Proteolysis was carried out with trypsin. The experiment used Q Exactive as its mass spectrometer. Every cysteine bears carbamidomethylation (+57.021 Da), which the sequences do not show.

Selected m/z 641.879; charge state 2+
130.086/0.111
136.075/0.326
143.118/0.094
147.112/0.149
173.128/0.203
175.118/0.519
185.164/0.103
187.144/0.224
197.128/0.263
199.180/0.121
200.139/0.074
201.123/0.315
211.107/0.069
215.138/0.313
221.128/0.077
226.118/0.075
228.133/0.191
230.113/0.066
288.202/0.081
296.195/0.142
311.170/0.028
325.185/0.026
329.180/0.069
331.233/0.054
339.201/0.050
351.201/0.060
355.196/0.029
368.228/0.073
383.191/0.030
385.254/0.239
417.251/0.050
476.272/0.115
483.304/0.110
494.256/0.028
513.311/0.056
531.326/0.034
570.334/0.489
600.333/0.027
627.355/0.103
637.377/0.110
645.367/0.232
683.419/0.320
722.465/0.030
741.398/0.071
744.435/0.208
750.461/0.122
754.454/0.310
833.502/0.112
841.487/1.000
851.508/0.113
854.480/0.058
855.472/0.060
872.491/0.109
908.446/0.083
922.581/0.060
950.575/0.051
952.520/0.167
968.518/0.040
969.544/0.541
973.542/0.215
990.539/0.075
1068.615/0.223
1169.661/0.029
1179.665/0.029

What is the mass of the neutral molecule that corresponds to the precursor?
Neutral mass = 2 × (m/z − 1.00728) = 1281.743 Da.

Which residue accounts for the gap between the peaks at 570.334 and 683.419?
Subtraction gives 113.085, which matches the residue mass of leucine or isoleucine (L/I) (113.084).

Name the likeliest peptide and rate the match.
  LTVQSALGQPLR, probability 99%

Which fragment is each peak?
175.118 -> y(1) +R; 288.202 -> y(2) +L; 385.254 -> y(3) +P; 513.311 -> y(4) +Q; 570.334 -> y(5) +G; 683.419 -> y(6) +L; 754.454 -> y(7) +A; 841.487 -> y(8) +S; 969.544 -> y(9) +Q; 1068.615 -> y(10) +V; 1169.661 -> y(11) +T; 215.138 -> b(2) +LT; 600.333 -> b(6); 368.228 -> y(3)-NH3; 952.520 -> y(9)-NH3; 476.272 -> y(9)-H2O^2; 197.128 -> b(2)-H2O; 296.195 -> b(3)-H2O; 187.144 -> a(2); 173.128 -> TV-CO internal; 200.139 -> VQ-CO internal; 201.123 -> TV internal; 226.118 -> QP internal; 228.133 -> VQ internal; 311.170 -> TVQ-H2O internal; 329.180 -> TVQ internal; 339.201 -> QPL internal

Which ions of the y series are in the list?
y1, y2, y3, y4, y5, y6, y7, y8, y9, y10 and y11.

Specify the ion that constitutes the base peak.
The ion y(8) accounts for m/z 841.487: the last 8 residues (SALGQPLR), charge 1+.

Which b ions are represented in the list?
b2 and b6.